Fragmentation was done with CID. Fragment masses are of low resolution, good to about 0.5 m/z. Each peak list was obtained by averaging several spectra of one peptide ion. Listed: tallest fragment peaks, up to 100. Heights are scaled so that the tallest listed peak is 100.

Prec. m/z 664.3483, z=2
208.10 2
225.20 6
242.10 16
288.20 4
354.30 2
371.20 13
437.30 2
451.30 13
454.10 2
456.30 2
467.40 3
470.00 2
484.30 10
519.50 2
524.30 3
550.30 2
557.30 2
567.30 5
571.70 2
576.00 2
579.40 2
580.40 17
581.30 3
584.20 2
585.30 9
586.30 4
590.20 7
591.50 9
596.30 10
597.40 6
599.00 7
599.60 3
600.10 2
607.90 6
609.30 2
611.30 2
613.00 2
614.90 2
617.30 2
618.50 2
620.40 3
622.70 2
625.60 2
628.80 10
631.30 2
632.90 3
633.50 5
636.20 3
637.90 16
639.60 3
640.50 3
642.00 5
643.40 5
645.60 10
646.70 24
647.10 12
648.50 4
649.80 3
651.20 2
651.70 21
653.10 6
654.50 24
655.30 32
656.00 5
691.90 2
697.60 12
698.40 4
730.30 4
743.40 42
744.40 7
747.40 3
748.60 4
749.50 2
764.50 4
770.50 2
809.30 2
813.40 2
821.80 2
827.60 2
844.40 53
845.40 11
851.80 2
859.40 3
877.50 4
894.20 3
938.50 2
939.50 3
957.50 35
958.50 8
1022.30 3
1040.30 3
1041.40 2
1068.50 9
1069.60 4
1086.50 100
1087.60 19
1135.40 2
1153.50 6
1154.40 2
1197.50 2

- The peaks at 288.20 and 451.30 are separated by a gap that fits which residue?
  The difference is 163.10, which corresponds to tyrosine (Y), residue mass 163.06.

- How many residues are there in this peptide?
  10 residues long.

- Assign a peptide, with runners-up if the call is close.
  LQELTYEYLR, probability 99%

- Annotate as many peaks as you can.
  y8+ (1086.50); y6+ (844.40); y5+ (743.40); y7+ (957.50); parent-H2O++ (655.30); y8+ M+1 (1087.60); y4+ (580.40); b2+ (242.10); y3+ (451.30); b3+ (371.20); y6+ M+1 (845.40); b4+ (484.30); y8-H2O+ (1068.50); b5+ (585.30); y7+ M+1 (958.50); y5+ M+1 (744.40); b2-NH3+ (225.20); y9++ (607.90); b9+ (1153.50); b5-H2O+ (567.30); b5+ M+1 (586.30); y2+ (288.20); b6-H2O+ (730.30); b7+ (877.50); b7-H2O+ (859.40); y4+ M+1 (581.30); b4-NH3+ (467.40); y7-H2O+ (939.50); b3-NH3+ (354.30); a4+ (456.30); b9+ M+1 (1154.40); a5+ (557.30)

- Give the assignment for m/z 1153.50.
  m/z 1153.50: b9+, the first 9 residues (LQELTYEYL), charge 1+.